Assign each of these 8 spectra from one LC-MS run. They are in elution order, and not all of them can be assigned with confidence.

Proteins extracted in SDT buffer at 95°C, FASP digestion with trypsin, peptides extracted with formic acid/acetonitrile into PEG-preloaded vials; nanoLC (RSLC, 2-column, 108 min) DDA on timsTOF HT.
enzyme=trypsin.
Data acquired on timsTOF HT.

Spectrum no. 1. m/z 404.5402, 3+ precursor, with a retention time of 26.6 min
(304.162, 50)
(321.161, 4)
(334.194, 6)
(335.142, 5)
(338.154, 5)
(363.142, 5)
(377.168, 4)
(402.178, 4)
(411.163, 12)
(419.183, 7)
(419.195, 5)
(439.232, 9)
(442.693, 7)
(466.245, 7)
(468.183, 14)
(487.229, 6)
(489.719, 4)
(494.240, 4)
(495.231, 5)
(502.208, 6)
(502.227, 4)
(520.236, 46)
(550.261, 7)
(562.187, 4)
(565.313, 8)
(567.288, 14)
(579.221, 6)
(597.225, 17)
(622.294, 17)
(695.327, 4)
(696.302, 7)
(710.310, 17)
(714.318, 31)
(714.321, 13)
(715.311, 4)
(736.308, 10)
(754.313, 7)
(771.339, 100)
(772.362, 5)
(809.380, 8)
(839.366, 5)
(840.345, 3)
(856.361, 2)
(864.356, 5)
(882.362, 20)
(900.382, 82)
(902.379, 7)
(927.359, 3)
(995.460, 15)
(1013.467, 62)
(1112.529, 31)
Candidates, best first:
1. VVLEGH[+57.0215]TDER: likely, 75%
Fragment matches:
  304.162 y2
  377.168 y6-H2O++
  411.163 internal H[+57.0215]TD
  468.183 internal GH[+57.0215]TD
  494.240 internal LEGH[+57.0215]
  502.227 y4-H2O
  520.236 y4
  696.302 y5-H2O
  714.318 y5
  754.313 y6-NH3
  771.339 y6
  900.382 y7
  995.460 y8-H2O
  1013.467 y8
  1112.529 y9

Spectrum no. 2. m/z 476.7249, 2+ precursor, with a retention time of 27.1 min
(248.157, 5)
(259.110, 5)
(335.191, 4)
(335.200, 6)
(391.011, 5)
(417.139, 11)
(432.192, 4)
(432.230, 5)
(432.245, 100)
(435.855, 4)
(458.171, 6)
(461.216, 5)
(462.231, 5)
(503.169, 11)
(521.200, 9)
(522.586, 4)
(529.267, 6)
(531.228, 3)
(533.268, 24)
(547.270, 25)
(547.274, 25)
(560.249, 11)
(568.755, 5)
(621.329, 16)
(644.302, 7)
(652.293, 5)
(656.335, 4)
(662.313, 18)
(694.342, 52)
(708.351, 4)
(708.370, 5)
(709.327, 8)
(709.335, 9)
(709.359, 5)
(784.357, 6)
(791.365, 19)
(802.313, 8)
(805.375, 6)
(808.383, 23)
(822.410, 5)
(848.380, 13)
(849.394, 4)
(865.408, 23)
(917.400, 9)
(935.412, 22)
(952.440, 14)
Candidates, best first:
1. SGNFDP[+15.9949]ATK: likely, 65%
Fragment matches:
  248.157 y2
  432.245 y4
  521.200 b5
  529.267 y5-H2O
  547.270 y5
  694.342 y6
  791.365 y7-NH3
  808.383 y7
  848.380 y8-NH3
  865.408 y8
  952.440 precursor

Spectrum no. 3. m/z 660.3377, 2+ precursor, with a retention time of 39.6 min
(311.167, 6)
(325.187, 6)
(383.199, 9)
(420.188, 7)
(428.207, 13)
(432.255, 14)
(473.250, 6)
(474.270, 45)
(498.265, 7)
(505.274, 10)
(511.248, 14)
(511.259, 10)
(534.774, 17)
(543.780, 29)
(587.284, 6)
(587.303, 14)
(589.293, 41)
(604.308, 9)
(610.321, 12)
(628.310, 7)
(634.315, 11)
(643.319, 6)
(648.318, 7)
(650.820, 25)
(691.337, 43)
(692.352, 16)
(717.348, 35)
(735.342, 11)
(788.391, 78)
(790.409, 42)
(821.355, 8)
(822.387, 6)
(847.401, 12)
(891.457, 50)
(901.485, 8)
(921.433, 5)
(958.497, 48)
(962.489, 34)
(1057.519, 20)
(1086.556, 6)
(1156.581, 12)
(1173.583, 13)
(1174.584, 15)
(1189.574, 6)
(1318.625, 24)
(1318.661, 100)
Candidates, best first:
1. VGAEATVGSDGLSR isolated at M+1: confident, 99%
Fragment matches:
  428.207 b5
  432.255 y4
  511.248 b6-H2O
  610.321 b7-H2O
  634.315 y6
  650.820 precursor-H2O++
  691.337 y7
  790.409 y8
  891.457 y9
  962.489 y10
  1057.519 b12
  1318.661 precursor

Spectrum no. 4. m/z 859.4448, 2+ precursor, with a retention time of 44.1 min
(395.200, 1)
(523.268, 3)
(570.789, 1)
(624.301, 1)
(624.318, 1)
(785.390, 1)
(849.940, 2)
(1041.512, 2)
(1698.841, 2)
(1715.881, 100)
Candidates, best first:
1. SGHIQTGGSTITMQVAK isolated at M+2: probable, 90%
Fragment matches:
  395.200 b4
  523.268 b5
  570.789 b12++
  624.318 b6
  785.390 b16++
  849.940 precursor-NH3++
  1715.881 precursor

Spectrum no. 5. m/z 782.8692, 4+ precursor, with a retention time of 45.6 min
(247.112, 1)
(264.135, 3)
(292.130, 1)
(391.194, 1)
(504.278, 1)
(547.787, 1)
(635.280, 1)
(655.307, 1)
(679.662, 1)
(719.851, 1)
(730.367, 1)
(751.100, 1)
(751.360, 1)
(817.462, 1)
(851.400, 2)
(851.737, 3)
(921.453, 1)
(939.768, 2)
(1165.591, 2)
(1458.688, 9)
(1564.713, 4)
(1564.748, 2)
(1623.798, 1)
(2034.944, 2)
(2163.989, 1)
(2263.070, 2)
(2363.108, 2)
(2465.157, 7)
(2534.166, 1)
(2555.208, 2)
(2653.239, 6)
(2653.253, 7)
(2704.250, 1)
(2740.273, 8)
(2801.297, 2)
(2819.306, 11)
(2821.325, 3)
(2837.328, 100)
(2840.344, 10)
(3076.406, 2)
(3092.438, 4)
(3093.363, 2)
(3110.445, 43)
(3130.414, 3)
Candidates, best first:
1. QYPSTSTTVEGHTDSVGTDAYNQK[+57.0215]LSER: likely, 70%
Fragment matches:
  264.135 a2
  292.130 b2
  391.194 y3
  504.278 y4
  547.787 y8++
  719.851 y12++
  817.462 y6
  851.400 y23+++
  851.737 y23+++ isotope
  1165.591 y9
  2034.944 y18
  2163.989 y19
  2263.070 y20
  2465.157 y22
  2534.166 y23-H2O
  2653.239 y24
  2740.273 y25
  2819.306 y26-H2O
  2837.328 y26

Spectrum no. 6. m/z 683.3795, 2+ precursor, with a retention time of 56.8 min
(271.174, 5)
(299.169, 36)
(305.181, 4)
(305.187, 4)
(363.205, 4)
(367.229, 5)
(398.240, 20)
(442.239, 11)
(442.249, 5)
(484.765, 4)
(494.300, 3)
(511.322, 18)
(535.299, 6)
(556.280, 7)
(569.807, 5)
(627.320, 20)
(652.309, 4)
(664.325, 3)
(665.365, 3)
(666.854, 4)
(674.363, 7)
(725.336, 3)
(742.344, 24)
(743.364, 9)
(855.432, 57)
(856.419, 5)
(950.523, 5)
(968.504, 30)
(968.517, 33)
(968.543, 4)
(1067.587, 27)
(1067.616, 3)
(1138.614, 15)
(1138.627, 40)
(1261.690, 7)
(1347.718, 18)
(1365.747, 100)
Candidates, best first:
1. NLAVLLDANHTGK: likely, 75%
Fragment matches:
  271.174 a3
  299.169 b3
  305.181 y3
  398.240 b4
  442.239 y4
  484.765 y9++
  494.300 b5-NH3
  511.322 b5
  556.280 y5
  569.807 y11++
  627.320 y6
  674.363 precursor-H2O++
  742.344 y7
  855.432 y8
  950.523 y9-H2O
  968.517 y9
  1067.587 y10
  1138.627 y11
  1365.747 precursor

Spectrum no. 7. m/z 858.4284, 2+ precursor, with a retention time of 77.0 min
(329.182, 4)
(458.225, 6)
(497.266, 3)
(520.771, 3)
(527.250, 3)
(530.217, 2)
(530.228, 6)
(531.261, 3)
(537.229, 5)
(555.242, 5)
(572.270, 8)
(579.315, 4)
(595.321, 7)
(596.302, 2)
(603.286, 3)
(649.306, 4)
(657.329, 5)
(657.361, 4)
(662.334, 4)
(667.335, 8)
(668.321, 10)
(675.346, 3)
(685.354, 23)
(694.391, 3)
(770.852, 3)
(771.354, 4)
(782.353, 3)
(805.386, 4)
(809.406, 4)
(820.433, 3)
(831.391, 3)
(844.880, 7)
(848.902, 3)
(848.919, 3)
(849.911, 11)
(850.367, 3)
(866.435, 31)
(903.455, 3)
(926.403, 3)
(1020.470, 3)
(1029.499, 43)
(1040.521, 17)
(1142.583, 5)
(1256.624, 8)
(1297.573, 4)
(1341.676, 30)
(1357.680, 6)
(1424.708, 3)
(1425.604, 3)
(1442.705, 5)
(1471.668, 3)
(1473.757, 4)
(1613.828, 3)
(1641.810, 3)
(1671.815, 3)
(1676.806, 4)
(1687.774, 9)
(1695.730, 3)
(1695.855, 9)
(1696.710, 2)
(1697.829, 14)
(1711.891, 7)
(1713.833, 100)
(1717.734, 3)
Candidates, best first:
1. AGDITNLYGDVYSLGR isolated at M+2: confident, 99%
Fragment matches:
  329.182 internal ITN
  458.225 b5
  555.242 b6-NH3
  572.270 b6
  595.321 y5
  657.361 a7
  667.335 b7-H2O
  668.321 b7-NH3
  685.354 b7
  694.391 y6
  809.406 y7
  831.391 b8-NH3
  848.919 precursor-NH3++
  866.435 y8
  1020.470 b10
  1029.499 y9
  1142.583 y10
  1256.624 y11
  1357.680 y12

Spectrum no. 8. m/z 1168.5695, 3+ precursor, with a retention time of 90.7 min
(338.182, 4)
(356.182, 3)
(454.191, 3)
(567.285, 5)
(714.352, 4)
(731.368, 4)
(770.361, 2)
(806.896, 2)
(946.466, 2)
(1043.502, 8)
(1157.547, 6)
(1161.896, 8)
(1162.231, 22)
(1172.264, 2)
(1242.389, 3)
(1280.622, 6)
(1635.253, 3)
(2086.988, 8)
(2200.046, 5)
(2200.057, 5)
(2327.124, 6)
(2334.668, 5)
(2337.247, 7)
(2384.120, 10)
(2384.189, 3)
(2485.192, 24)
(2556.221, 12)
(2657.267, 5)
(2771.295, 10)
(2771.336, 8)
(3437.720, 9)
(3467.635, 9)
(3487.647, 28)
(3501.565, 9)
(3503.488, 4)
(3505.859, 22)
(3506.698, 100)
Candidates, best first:
1. QQVDLFNTATGGAIM[+15.9949]LQSAAHQGDFSDVAFFAK isolated at M+2: probable, 85%
Protein match: Major capsid protein (S3_011, A0A3S8G5Y1)
Fragment matches:
  338.182 b3-H2O
  454.191 b4-NH3
  567.285 b5-NH3
  714.352 b6-NH3
  731.368 b6
  770.361 y14++
  946.466 b8
  1043.502 y19++
  1157.547 b11-H2O
  1161.896 precursor-H2O+++
  1162.231 precursor-NH3+++
  2327.124 y22
  2384.120 y23
  2485.192 y24
  2556.221 y25
  2657.267 y26
  2771.295 y27